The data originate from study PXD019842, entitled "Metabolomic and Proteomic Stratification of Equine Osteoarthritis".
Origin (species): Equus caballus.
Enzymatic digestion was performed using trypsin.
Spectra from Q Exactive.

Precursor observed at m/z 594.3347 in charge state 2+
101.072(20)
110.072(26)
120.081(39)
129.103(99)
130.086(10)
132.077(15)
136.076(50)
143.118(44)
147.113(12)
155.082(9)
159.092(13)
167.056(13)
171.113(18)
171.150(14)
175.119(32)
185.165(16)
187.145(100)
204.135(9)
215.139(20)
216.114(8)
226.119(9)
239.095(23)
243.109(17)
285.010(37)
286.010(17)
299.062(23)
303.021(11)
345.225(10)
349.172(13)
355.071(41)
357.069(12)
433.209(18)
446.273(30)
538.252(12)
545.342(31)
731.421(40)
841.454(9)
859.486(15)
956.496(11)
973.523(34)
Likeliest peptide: TLNQWVTGIR
How sure: firm, 99%
Mods: none
Molecular formula: C53H86N16O15
Error: +7.6 ppm
Matched intensity: 36%
From protein: Amyloid beta A4 precursor protein-binding family B member 1-interacting protein (APBB1IP, F6WE40)
Order not shown by the fragments: T1-L2, G8-I9
Matched peaks:
- 101.072: Q immonium
- 159.092: W immonium
- 175.119: y1
- 187.145: a2
- 215.139: b2
- 345.225: y3
- 446.273: y4
- 545.342: y5
- 731.421: y6
- 859.486: y7
- 956.496: y8-NH3
- 973.523: y8